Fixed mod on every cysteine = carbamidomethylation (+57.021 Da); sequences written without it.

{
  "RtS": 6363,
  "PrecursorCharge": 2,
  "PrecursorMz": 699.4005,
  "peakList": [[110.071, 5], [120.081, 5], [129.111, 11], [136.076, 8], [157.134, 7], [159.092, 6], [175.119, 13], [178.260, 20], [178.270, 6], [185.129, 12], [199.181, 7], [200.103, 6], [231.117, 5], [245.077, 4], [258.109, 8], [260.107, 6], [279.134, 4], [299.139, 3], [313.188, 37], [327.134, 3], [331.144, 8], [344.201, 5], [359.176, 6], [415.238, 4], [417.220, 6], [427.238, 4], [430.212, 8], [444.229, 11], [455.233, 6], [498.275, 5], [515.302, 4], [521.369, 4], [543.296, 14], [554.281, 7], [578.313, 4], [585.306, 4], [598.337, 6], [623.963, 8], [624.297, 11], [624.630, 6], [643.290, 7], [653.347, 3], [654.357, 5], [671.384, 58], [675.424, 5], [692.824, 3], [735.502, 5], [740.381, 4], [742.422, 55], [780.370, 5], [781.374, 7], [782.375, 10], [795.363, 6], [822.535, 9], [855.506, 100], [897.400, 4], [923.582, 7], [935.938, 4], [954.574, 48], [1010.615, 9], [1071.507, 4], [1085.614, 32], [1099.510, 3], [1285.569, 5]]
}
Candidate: IAQMVIAPVTQAR
Certainty: 99%
Alternatives: -
PTMs: none; Chemical formula: C61H108N18O17S; Precursor mass error: +0.3 ppm; Bond coverage: 7 of 12; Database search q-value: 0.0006; Protein's organism: Rhizobium etli; Measured neutral mass: 1396.786 Da
Labelled peaks:
a(2): 157.13
y(1): 175.12
b(2): 185.13
internal-AQ: 200.10
internal-MV: 231.12
internal-QM: 260.11
b(3): 313.19
internal-AQM: 331.14
internal-MVI: 344.20
internal-QMV: 359.18
internal-MVIA: 415.24
internal-AQMV: 430.21
b(4): 444.23
a(5): 515.30
b(5): 543.30
y(11)-H2O 2+: 598.34
y(6)-NH3: 654.36
y(6): 671.38
y(7): 742.42
y(8): 855.51
y(9): 954.57
y(10): 1085.61

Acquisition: Organism: Rhizobium etli CFN 42. Recorded for this sample: strain: CFN42; material: free-living cells; setting: free-living culture; time: 6 h growth; medium: minimal medium with ammonium chloride and succinate. The protease used was trypsin. Note that the data were acquired on LTQ with HCD fragmentation.